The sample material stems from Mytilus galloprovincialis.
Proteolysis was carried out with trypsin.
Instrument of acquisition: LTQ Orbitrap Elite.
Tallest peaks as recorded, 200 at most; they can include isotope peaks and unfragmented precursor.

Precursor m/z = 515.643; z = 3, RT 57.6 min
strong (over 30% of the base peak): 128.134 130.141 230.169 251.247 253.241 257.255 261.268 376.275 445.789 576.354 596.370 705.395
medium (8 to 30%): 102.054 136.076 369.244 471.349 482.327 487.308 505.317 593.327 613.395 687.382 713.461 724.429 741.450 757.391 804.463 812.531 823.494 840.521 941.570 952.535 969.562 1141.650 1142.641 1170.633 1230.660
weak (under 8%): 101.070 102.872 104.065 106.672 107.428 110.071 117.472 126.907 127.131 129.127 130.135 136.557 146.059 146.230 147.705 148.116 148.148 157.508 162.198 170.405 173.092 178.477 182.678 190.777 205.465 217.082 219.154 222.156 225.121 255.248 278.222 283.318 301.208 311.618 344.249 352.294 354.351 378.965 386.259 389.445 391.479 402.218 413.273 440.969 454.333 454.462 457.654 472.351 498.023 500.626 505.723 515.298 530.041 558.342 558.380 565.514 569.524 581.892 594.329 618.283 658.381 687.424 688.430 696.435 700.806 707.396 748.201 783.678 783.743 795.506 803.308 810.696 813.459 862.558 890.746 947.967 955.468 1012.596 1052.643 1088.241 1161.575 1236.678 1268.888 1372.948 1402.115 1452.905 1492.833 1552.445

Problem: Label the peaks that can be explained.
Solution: y1 at 376.275; y2 at 505.317; y3 at 576.354; y4 at 705.395; y5 at 804.463; b3 at 613.395; b4 at 741.450; b5 at 840.521; b6 at 969.562; y2-H2O at 487.308; y3-H2O at 558.342; y4-H2O at 687.382; b2-NH3 at 482.327; b3-NH3 at 596.370; b4-NH3 at 724.429; b5-NH3 at 823.494; b6-NH3 at 952.535; a4 at 713.461; a5 at 812.531; a6 at 941.570; imm. Q at 101.070; imm. E at 102.054; whole tag at 230.169; tag reporter at 127.131; tag reporter at 128.134; tag reporter at 129.127; tag reporter at 130.135; tag reporter at 130.141

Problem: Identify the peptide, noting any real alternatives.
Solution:
1. [TMT6plex]-RLNQVEAEK[TMT6plex], probability 98%

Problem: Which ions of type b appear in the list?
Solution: b3, b4, b5 and b6.

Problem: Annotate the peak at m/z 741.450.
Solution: The peak at m/z 741.450 is b4: the first 4 residues (RLNQ), charge 1+.

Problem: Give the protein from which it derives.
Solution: Echinoderm microtubule-associated protein-like 1/2 (MGAL_10B062815, A0A8B6GX62), residues 79 to 87; it is shared, with other genes numbering 1.